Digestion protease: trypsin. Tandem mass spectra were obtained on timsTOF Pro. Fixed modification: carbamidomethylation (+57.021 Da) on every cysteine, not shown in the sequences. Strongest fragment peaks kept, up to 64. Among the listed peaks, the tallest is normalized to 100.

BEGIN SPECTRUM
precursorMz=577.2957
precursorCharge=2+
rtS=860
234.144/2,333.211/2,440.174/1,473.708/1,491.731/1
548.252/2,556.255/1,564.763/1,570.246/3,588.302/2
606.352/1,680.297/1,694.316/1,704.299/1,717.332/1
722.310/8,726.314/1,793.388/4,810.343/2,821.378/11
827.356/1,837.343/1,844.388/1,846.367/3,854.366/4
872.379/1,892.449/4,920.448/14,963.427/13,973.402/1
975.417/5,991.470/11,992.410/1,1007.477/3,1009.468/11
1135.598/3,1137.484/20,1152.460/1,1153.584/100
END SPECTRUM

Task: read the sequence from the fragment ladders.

Charge 2+ and m/z 577.2957 put the neutral mass of the precursor at 1152.577 Da.

y ions in order from the C-terminus, measured from water plus a proton (19.018):
y2 234.144: +215.126 = a gap (could be K + S, in either order)
y3 333.211: +99.067 = V
y? 606.352: +273.141 = residues not identified by this step
Delta mass, final y ion to intact peptide (MH+): 547.23 = residues not identified by this step

The b ladder begins at 1.007 (a proton) and is read from the N-terminus:
b? 548.252: +547.245 = residues not identified by this step
b? 722.310: +174.058 = maybe S + S
b? 821.378: +99.068 = V
b? 920.448: +99.070 = V
b? 1007.477: +87.029 = S
Delta (MH+ - H2O - last b): 128.10 = K

Partial sequence: {547.245}{174.058}VVSK.

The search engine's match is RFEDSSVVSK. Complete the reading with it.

- RFED: calculated 547.239, observed 547.245
- SS: calculated 174.064, observed 174.058
Total: 1152.578 Da calculated, 1152.577 Da from the precursor.

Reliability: near certain
Peaks accounted for: precursor = 1153.584 | b8 = 920.448 | b7 = 821.378 | b6 = 722.310 | a8 = 892.449 | a7 = 793.388 | b9 = 1007.477 | y2 = 234.144 | b4 = 548.252 | y3 = 333.211 | y6 = 606.352 | b6-H2O = 704.299 | a6 = 694.316